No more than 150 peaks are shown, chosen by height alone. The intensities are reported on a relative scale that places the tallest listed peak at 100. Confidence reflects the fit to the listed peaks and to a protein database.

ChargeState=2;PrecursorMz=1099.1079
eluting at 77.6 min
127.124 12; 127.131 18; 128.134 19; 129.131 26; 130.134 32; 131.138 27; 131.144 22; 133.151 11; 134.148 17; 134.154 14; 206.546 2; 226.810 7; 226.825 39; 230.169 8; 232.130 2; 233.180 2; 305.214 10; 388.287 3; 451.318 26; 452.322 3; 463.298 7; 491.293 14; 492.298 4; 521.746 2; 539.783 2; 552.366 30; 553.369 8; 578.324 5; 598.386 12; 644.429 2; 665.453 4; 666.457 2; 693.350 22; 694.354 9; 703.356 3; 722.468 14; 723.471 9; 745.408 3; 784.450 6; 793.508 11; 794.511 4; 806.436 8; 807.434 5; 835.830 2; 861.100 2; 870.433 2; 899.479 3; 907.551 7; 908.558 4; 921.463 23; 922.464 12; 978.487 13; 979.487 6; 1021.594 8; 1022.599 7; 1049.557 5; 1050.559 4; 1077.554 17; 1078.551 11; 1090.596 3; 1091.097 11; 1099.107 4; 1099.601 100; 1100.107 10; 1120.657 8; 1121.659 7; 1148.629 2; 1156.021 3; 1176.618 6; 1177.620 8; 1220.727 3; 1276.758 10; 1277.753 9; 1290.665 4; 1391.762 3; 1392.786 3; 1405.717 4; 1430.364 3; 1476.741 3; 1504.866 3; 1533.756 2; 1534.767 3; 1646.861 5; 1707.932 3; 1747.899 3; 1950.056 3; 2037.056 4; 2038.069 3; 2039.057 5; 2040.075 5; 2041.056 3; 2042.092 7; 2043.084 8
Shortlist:
  [TMTpro]-WSDIDGVVNNAGITK[TMTpro], probability 99%
Modifications: a TMTpro tag on the N-terminus and a TMTpro tag on K15 | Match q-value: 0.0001 | Protein's organism: Bdellovibrio bacteriovorus | Neutral mass: 2196.201 Da
Fragment matches:
ion	m/z
reporter ion	127.124
reporter ion	127.131
reporter ion	128.134
reporter ion	129.131
reporter ion	130.134
reporter ion	131.138
reporter ion	131.144
reporter ion	133.151
reporter ion	134.148
reporter ion	134.154
cleaved tag	305.214
y(1)+	451.318
y(1)+ M+1	452.322
a(1)+	463.298
b(1)+	491.293
b(1)+ M+1	492.298
y(2)+	552.366
y(2)+ M+1	553.369
b(2)+	578.324
y(3)+	665.453
y(3)+ M+1	666.457
b(3)+	693.350
b(3)+ M+1	694.354
y(4)+	722.468
y(4)+ M+1	723.471
y(5)+	793.508
y(5)+ M+1	794.511
b(4)+	806.436
b(4)+ M+1	807.434
y(6)+	907.551
y(6)+ M+1	908.558
b(5)+	921.463
b(5)+ M+1	922.464
b(6)+	978.487
b(6)+ M+1	979.487
y(7)+	1021.594
y(7)+ M+1	1022.599
a(7)+	1049.557
a(7)+ M+1	1050.559
b(7)+	1077.554
b(7)+ M+1	1078.551
prec-NH3++	1090.596
prec++	1099.107
y(8)+	1120.657
y(8)+ M+1	1121.659
a(8)+	1148.629
b(8)+	1176.618
b(8)+ M+1	1177.620
y(10)+	1276.758
y(10)+ M+1	1277.753
b(9)+	1290.665
y(12)+	1504.866

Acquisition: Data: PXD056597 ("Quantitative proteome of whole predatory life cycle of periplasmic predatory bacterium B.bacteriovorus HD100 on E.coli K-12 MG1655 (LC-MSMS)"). Sampled organism(s): Bdellovibrio bacteriovorus HD100. Sample conditions: strain: HD100 and K-12 MG1655; material: cell pellet; genotype: wild type; medium: Ca/HEPES buffer. Cleaved with trypsin. The mass spectrometer used for acquisition was Orbitrap Fusion Lumos.